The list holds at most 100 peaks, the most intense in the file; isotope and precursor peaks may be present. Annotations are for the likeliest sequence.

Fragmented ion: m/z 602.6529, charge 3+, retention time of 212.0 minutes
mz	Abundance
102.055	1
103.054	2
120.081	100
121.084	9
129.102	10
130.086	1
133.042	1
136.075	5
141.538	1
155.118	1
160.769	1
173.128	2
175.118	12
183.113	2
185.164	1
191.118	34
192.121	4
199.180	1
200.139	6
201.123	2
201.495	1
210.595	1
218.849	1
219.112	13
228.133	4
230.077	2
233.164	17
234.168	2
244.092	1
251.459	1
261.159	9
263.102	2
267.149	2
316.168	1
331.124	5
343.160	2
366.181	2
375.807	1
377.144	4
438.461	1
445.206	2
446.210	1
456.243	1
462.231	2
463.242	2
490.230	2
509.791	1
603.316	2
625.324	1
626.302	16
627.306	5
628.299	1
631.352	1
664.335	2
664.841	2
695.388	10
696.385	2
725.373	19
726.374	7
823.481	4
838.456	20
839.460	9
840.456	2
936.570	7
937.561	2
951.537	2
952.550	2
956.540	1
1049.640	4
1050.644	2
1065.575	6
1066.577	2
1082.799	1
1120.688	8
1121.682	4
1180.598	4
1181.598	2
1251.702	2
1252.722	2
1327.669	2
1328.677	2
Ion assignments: 175.12 -> y1, 463.24 -> y3, 626.30 -> y4, 725.37 -> y5, 838.46 -> y6, 951.54 -> y7, 1065.58 -> y8, 1180.60 -> y9, 1327.67 -> y10, 664.34 -> y10²⁺, 219.11 -> b2, 366.18 -> b3, 191.12 -> a2, 200.14 -> internal-NL-CO, 228.13 -> internal-NL, 230.08 -> internal-DN, 233.16 -> internal-FL-CO, 261.16 -> internal-FL, 263.10 -> internal-FD, 343.16 -> internal-DNL, 377.14 -> internal-FDN, 456.24 -> internal-DNLL, 120.08 -> F immonium, 133.04 -> C(cam) immonium, 136.08 -> Y immonium, 121.08 -> F immonium 13C, 192.12 -> a2 13C, 234.17 -> internal-FL-CO 13C, 627.31 -> y4 13C, 664.84 -> y10²⁺ 13C, 726.37 -> y5 13C, 839.46 -> y6 13C, 840.46 -> y6 13C2, 1066.58 -> y8 13C, 1181.60 -> y9 13C, 1328.68 -> y10 13C
Candidate sequences:
1) AFFLFDNLLVYC(+57.02)KR: secure, 99%
Explained intensity: 75%; Source protein: Phosphatidylinositol 3,4,5-trisphosphate-dependent Rac exchanger 1 protein (PREX1, Q8TCU6); Position in protein: 290-303; Species: Homo sapiens; Residues whose order the peaks leave open: A1-F2, C12-K13

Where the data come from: The sample was sourced from Homo sapiens. The sample: strain: ZR-75-1; material: cultured breast cancer cells; health: breast carcinoma cell line; method: label-free LC-MS/MS, Q Exactive. Digested with trypsin. Acquired with HCD fragmentation.